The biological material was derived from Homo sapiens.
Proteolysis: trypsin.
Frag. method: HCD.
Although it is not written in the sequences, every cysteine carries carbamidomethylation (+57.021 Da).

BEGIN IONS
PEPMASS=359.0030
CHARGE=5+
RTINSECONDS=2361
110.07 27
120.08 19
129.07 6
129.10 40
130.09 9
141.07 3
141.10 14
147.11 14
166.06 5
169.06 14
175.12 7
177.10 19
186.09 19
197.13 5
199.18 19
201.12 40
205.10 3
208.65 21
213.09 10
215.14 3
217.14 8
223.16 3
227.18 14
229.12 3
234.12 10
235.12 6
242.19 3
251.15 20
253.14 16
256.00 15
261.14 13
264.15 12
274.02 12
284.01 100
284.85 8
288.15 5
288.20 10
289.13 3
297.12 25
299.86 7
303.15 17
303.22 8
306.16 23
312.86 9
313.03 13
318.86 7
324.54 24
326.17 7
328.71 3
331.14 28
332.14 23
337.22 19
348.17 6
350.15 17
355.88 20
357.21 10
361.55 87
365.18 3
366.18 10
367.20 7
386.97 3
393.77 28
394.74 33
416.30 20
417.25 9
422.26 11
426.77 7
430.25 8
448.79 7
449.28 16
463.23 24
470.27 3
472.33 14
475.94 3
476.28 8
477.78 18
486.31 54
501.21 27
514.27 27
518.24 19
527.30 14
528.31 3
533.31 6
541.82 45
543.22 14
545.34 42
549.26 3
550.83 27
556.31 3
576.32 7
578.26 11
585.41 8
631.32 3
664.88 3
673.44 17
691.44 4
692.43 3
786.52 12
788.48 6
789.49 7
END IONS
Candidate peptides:
#1 DLHPDLEGQLKELRK (confidence 0.99)
Theoretical neutral mass: 1789.9686 Da | Precursor mass error: +5.6 ppm | Matched intensity: 37% | Cleavages seen: 12 of 14 | Protein match: UDP-glucose:glycoprotein glucosyltransferase 1 (UGGT1, Q9NYU2) | Taxon: Homo sapiens | Observed mass: 1789.979 Da
Marked peaks: 486.31 y8++; 541.82 y9-H2O++; 545.34 y4; 201.12 a2; 129.10 y1-H2O; 393.77 y6++; 110.07 imm. H; 550.83 y9++; 463.23 b4; 324.54 y8+++; 208.65 y3++; 416.30 y3; 337.22 y5++; 673.44 y5; 350.15 HPD internal; 449.28 y7-NH3++; 147.11 y1; 786.52 y6; 578.26 b5; 366.18 b3; 130.09 y1-NH3; 303.22 y2; 448.79 y7-H2O++; 326.17 PDL internal; 348.17 b3-H2O; 328.71 y5-NH3++; 664.88 y11++; 475.94 y12+++; 229.12 b2; 528.31 y4-NH3